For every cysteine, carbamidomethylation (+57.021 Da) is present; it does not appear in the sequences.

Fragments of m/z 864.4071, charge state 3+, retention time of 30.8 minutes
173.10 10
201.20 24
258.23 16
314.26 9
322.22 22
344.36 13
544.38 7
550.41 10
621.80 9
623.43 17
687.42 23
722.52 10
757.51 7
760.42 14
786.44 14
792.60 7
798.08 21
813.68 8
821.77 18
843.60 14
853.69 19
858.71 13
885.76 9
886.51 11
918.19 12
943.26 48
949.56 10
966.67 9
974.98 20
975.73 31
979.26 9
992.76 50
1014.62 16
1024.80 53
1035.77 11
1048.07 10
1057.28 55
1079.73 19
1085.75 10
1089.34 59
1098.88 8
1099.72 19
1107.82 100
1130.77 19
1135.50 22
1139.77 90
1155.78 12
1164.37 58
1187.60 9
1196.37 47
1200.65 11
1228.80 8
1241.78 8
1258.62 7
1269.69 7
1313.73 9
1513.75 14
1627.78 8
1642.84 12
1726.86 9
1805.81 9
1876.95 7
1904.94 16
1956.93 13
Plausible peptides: {"AELTEVNEGRGIEDEYVHLDM(+15.99)R": "99%"}
Modified residues: oxidation on M21 | Elemental formula: C108H171N31O41S | Calculated mass: 2590.1969 Da | Bond coverage: 14 of 21 | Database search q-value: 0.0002 | Order taken from the database: A1-E2, G9-R10, G11-I12, E13-D14, H18-D20, M21-R22
Marked peaks: 173.10 -> a2 | 201.20 -> b2 | 314.26 -> b3 | 322.22 -> y2 | 344.36 -> y5^2 | 544.38 -> b5 | 550.41 -> y4 or b10^2 | 687.42 -> y5 | 760.42 -> y19^3 | 786.44 -> y6 | 798.08 -> y20^3 | 813.68 -> b15-17^2 | 821.77 -> b15^2 | 853.69 -> y14^2 | 858.71 -> prec-18^3 | 886.51 -> b8 | 918.19 -> y15^2 | 949.56 -> y7 | 974.98 -> y16^2 | 1024.80 -> y17^2 | 1089.34 -> y18^2 | 1099.72 -> b10 | 1130.77 -> y19-18^2 | 1135.50 -> b20^2 | 1139.77 -> y19^2 | 1196.37 -> y20^2 | 1241.78 -> a12 | 1269.69 -> b12 | 1513.75 -> b14 | 1642.84 -> b15 | 1805.81 -> b16 | 1876.95 -> a17 | 1904.94 -> b17

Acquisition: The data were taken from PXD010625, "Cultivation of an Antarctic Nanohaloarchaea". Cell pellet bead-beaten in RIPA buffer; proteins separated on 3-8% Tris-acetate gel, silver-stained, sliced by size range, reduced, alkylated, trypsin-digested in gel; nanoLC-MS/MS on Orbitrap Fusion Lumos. The sample: run type: fraction series; organism: Candidatus Nanohaloarchaeum antarcticus with Halorubrum lacusprofundi (enrichment co-culture); material: cells (whole cell protein extract); extract: SDS-PAGE gel slice, in-gel trypsin digest; fraction: gel slice 52-95 kDa. Enzyme: trypsin. The spectra were recorded on Orbitrap Fusion Lumos. MS2 resolution: low (0.5 m/z tolerance).